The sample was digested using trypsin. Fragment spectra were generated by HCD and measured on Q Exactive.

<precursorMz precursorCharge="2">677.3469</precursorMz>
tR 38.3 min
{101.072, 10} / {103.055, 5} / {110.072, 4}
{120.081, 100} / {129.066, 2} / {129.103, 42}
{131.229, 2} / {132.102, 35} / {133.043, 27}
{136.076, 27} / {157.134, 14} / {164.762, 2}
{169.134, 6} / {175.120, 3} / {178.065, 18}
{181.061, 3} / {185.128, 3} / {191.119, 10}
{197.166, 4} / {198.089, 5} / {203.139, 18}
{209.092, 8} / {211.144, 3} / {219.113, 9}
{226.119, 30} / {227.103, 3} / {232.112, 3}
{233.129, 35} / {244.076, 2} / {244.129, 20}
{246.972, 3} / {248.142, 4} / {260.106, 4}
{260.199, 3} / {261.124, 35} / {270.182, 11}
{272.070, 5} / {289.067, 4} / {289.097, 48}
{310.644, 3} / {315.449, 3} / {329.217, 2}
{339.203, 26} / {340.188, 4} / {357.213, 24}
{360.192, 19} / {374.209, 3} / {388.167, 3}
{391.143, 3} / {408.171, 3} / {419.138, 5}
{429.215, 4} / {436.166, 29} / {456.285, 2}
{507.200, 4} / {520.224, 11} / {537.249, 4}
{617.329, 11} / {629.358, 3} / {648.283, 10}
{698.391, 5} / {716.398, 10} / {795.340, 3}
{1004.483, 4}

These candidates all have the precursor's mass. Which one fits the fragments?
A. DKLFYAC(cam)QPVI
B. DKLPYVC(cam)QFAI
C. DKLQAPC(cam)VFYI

B fits best. The number of matched b and y ions is 4 for A, 7 for B and 3 for C.

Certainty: high
Peaks accounted for:
101.072 → imm. Q
120.081 → imm. F
132.102 → y1
133.043 → imm. C(cam)
136.076 → imm. Y
185.128 → y2-18
191.119 → int. FA-28
203.139 → y2
211.144 → int. LP
219.113 → int. FA
226.119 → b2-18
227.103 → b2-17
232.112 → int. VC(cam)-28
233.129 → int. PY-28
244.129 → b2
260.106 → int. VC(cam)
261.124 → int. PY
289.097 → int. C(cam)Q
329.217 → a3
339.203 → b3-18
340.188 → b3-17
357.213 → b3
360.192 → int. PYV
374.209 → int. LPY
388.167 → int. VC(cam)Q
436.166 → int. C(cam)QF
507.200 → int. C(cam)QFA
520.224 → int. PYVC(cam)
617.329 → b5
648.283 → int. PYVC(cam)Q
698.391 → b6-18
716.398 → b6
1004.483 → b8